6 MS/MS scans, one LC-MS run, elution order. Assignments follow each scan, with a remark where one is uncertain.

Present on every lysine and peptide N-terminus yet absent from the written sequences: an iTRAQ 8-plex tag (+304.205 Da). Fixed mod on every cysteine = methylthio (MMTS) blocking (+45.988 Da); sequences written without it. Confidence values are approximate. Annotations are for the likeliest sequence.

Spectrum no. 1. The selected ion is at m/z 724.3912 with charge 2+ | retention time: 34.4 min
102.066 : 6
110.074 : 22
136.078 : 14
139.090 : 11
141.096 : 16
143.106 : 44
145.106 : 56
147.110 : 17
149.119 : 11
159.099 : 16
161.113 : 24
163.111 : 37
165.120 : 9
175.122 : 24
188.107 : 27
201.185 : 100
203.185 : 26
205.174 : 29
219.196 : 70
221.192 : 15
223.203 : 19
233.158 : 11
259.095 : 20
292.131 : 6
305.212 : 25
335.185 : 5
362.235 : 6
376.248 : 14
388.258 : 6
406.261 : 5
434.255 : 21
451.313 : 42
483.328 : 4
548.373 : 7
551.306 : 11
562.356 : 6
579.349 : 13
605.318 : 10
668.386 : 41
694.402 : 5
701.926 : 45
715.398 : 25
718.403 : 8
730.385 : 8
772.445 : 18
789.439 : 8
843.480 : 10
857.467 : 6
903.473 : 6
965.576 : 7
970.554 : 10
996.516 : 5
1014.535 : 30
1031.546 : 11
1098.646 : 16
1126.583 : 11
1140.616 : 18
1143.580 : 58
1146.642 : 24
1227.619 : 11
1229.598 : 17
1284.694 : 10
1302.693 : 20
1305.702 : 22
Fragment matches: y1 175.122, y6 730.385, y9 1014.535, b1 434.255, b3 605.318, b4 718.403, b5 789.439, b6 903.473, y9-H2O 996.516, a1 406.261, intact tag 305.212
First choice: Q[+0.9840]GNLANEQLR
Reliability: favoured, 65%

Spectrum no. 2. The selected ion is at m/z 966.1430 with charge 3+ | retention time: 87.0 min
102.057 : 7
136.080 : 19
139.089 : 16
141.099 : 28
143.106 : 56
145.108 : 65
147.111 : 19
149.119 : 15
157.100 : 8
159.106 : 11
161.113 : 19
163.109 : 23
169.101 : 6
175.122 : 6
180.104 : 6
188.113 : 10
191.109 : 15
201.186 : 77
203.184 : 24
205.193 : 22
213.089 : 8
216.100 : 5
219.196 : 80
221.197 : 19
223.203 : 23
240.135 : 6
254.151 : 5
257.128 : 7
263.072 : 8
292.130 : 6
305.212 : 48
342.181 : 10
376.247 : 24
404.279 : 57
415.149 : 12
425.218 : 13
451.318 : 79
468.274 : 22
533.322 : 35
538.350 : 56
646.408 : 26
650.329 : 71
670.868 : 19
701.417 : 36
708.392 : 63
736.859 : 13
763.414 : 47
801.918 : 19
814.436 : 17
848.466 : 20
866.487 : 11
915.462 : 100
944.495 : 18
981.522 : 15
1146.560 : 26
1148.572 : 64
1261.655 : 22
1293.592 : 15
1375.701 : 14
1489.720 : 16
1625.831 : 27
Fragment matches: y1 451.318, y2 538.350, y3 701.417, y5 944.495, y7 1146.560, y8 1293.592, b1 404.279, b2 533.322, b3 646.408, b5 848.466, b8 1148.572, b9 1261.655, b10 1375.701, intact tag 305.212
First choice: VELSDNGELNNLM[+15.9949]DSDQYSK isolated at M+1
Reliability: secure, 99%
Modified residues: oxidation on M13; Molecular formula: C107[13C]14H195N31[15N]2O46S; Calculated monoisotopic mass: 2894.4065 Da

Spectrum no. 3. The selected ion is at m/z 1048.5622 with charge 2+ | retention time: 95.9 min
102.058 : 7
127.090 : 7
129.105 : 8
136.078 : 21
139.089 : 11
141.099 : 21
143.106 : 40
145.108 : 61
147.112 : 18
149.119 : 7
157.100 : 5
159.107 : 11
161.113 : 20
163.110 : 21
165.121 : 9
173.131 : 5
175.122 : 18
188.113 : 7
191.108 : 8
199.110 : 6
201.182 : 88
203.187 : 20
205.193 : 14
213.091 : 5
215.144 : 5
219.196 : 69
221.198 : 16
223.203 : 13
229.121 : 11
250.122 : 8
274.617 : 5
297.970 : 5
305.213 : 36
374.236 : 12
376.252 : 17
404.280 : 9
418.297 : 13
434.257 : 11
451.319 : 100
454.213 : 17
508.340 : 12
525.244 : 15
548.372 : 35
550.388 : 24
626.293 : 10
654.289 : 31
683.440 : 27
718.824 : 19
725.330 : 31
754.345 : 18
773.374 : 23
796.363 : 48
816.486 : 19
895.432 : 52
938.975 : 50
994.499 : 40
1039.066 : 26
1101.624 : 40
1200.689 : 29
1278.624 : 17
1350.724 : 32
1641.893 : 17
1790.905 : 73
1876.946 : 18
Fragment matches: y1 451.319, y2 550.388, y4 816.486, y7 1101.624, y8 1200.689, y13 1641.893, b1 454.213, b2 525.244, b3 654.289, b4 725.330, b5 796.363, b6 895.432, b7 994.499, b12++ 773.374, a3 626.293, parent-H2O++ 1039.066, intact tag 305.213
First choice: CAEAAVVGVEHEVK isolated at M+1
Reliability: secure, 99%
Modified residues: only the fixed ones; Molecular formula: C76[13C]14H151N23[15N]2O27S2; Calculated monoisotopic mass: 2094.1063 Da

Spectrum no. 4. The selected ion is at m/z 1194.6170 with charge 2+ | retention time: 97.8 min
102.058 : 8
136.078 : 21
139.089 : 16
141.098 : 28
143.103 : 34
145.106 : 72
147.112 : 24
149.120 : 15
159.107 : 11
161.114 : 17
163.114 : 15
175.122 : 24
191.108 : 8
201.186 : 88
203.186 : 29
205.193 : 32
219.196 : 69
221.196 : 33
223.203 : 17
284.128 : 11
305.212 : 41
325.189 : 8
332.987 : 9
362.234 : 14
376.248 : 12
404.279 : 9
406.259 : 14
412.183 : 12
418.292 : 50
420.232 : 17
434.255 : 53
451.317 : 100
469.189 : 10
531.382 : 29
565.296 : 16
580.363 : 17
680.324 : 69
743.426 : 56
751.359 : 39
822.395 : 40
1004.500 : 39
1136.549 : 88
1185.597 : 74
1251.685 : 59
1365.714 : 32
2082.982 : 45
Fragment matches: y1 451.317, y2 580.363, y8 1251.685, y9 1365.714, b1 434.255, b2 565.296, b3 680.324, b4 751.359, b5 822.395, b8 1136.549, b7-H2O 1004.500, a1 406.259, parent-NH3++ 1185.597, int(INP) 325.189, int(PGEQ) 412.183, intact tag 305.212
First choice: EMDAASINPGEQIFEK isolated at M+1
Reliability: secure, 99%
Modified residues: only the fixed ones; Molecular formula: C90[13C]14H167N25[15N]2O34S; Calculated monoisotopic mass: 2386.2300 Da

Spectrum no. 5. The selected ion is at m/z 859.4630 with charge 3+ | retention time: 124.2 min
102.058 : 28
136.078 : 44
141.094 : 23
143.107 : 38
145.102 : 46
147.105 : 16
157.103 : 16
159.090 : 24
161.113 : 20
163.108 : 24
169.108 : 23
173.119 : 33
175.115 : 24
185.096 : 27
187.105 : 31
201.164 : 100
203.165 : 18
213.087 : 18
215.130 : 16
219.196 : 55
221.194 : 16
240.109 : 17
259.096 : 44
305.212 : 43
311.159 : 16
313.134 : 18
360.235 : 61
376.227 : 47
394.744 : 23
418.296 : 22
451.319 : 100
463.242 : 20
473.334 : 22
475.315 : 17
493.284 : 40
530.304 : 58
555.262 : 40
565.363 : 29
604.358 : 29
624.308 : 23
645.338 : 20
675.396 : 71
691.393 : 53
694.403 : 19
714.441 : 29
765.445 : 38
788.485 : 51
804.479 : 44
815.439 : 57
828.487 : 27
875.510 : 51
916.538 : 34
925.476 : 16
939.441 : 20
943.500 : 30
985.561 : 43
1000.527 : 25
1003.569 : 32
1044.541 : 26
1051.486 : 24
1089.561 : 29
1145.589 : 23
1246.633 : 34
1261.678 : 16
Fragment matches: y1 451.319, y2 565.363, y3++ 376.227, y5 985.561, y5++ 493.284, y15++ 1000.527, b4 691.393, immonium W 159.090
First choice: GTLDGGMIELALDPHWNK isolated at M+1
Reliability: uncertain, 50%

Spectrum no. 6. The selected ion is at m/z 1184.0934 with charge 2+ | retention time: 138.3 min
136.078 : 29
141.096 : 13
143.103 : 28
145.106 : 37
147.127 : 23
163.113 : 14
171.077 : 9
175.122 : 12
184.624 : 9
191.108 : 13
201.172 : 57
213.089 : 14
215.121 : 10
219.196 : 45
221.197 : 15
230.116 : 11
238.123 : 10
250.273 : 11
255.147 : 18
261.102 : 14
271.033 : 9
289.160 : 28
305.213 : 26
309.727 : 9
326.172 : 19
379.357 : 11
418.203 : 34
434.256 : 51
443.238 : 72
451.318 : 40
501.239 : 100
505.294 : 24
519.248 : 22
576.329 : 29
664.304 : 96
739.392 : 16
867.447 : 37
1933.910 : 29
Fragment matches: y1 175.122, y4 443.238, y17 1933.910, b1 434.256, b2 505.294, b3 576.329, b4 739.392, b5 867.447, y2-NH3 255.147, immonium Y 136.078, intact tag 305.213
First choice: EAAYQIIN[+0.9840]DELMLDGNPR
Reliability: favoured, 80%
Not ruled out: EAAYQIINDELMLDGNPR isolated at M+1 (outside chance, 5%)

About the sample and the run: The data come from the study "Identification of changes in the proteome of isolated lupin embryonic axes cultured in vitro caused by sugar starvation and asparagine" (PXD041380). Species listed for the study: Lupinus albus and Lupinus mutabilis. The study asks how sugar starvation and asparagine feeding change the proteome of lupin embryonic axes, with a focus on lipid breakdown, peroxisomes and autophagy. Embryonic axes of white lupin and Andean lupin were isolated from imbibed seeds and cultured for 96 h in the dark on Heller medium with or without 60 mM sucrose, each with or without 35 mM asparagine. Proteins were compared by multiplexed iTRAQ labelling in three independent experiments. The sample: material: embryonic axes; time: 96 h in vitro culture; medium: Heller medium. Proteolytic enzyme: trypsin. Spectrometer: Q Exactive.